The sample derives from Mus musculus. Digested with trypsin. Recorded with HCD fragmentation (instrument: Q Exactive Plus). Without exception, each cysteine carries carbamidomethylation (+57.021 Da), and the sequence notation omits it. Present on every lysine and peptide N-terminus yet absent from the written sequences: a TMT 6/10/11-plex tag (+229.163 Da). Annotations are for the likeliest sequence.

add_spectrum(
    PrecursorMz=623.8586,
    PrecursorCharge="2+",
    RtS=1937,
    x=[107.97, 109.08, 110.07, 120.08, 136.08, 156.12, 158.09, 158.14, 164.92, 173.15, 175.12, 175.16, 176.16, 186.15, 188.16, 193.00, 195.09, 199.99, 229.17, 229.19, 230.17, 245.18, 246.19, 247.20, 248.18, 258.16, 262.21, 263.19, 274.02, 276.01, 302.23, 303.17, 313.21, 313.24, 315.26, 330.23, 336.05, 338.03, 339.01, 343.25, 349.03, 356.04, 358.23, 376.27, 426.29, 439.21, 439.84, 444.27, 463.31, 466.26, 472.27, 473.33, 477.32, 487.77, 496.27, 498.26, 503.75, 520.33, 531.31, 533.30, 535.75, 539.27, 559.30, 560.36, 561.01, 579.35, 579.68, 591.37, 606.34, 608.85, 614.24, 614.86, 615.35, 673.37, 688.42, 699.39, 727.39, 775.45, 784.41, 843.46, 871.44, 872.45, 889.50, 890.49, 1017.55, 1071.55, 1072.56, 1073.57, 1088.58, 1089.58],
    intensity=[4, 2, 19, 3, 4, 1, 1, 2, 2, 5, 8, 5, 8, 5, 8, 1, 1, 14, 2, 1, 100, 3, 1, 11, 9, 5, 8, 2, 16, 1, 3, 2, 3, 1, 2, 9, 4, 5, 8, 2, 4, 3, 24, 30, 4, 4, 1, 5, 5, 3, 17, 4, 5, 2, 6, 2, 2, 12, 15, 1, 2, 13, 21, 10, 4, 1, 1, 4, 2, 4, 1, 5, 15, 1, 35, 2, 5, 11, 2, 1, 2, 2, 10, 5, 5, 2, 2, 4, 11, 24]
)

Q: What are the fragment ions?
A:
376.27	y1+
463.31	y2+
520.33	y3+
591.37	y4+
688.42	y5+
775.45	y6+
889.50	y7+
358.23	b1+
472.27	b2+
559.30	b3+
727.39	b5+
784.41	b6+
871.44	b7+
330.23	a1+
444.27	a2+
531.31	a3+
699.39	a5+
614.86	parent-H2O++
615.35	parent-NH3++
230.17	intact tag

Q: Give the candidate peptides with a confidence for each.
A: QNSPAGSK (firm)